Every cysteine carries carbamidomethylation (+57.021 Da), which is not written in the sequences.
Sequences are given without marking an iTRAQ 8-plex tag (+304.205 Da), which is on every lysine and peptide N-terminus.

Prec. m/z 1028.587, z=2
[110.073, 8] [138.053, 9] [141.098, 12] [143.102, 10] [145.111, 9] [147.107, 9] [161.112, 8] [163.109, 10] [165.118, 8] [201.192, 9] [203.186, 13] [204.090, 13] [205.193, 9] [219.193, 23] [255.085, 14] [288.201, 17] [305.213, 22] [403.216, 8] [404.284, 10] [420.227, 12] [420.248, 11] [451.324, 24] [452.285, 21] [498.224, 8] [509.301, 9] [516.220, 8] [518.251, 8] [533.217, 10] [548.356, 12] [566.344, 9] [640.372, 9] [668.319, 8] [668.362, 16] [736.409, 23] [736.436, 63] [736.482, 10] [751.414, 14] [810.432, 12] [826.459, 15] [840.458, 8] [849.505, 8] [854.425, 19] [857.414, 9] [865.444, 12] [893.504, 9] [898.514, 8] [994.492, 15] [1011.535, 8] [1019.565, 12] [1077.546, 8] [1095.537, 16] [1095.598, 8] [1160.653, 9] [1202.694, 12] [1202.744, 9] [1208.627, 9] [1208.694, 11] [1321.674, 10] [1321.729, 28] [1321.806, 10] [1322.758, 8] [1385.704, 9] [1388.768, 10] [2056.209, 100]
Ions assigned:
y1+ 451.324
whole tag 305.213
b4+ 854.425
b3+ 668.362
precursor-H2O++ 1019.565
y9+ 1202.694
y12-NH3++ 810.432
b1+ 420.248
y10+ 1388.768
y6+ 893.504
a3+ 640.372
y2+ 566.344
Best candidate: DTFWPIVNAAADK [99%]
Modifications: only the fixed ones; Calculated monoisotopic mass: 2055.1250 Da; Bond coverage: 6 of 12; Precursor neutral mass: 2055.159 Da

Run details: In terms of species, the sample is from Arachis hypogaea. iTRAQ-labelled peptides pooled, fractionated by high-pH (pH 9.8) reversed-phase HPLC on a Prominence system, fractions analysed on a TripleTOF 5600. Sample details: run type: fraction series; material: shell; extract: high-pH reversed-phase peptide fraction; itraq channels: mixed treatment conditions. For digestion, trypsin was used. Data acquired on TripleTOF 5600.